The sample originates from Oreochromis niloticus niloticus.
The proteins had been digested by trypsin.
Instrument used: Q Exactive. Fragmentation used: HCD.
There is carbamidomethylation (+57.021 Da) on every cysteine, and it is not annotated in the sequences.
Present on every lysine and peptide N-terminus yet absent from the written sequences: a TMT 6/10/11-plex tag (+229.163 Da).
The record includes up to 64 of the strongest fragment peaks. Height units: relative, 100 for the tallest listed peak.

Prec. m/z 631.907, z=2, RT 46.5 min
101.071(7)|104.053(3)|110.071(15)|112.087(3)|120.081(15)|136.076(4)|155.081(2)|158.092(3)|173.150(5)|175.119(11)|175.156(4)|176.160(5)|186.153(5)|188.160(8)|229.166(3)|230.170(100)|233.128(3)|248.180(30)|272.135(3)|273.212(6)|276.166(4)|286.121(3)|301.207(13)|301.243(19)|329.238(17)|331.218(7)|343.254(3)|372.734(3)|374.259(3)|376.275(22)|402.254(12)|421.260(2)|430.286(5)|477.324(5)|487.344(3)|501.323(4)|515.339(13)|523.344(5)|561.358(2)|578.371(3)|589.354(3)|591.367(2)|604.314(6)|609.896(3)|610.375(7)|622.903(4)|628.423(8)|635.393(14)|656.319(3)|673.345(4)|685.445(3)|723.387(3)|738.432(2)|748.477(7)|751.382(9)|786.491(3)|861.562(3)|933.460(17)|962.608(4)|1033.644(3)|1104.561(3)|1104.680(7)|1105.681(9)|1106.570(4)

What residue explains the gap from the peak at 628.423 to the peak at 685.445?
The residue mass of glycine (G) is 57.021, which matches the gap of 57.022.

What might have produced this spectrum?
ATLLGTTK
Confidence: 99%

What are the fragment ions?
376.275 -> y(1) +K, 477.324 -> y(2) +T, 578.371 -> y(3) +T, 635.393 -> y(4) +G, 748.477 -> y(5) +L, 861.562 -> y(6) +L, 962.608 -> y(7) +T, 301.207 -> b(1) +A, 402.254 -> b(2) +T, 515.339 -> b(3) +L, 628.423 -> b(4) +L, 685.445 -> b(5) +G, 786.491 -> b(6) +T, 273.212 -> a(1), 374.259 -> a(2), 487.344 -> a(3), 622.903 -> p-H2O^2+, 230.170 -> intact tag

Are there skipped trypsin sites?
Missed sites: 0.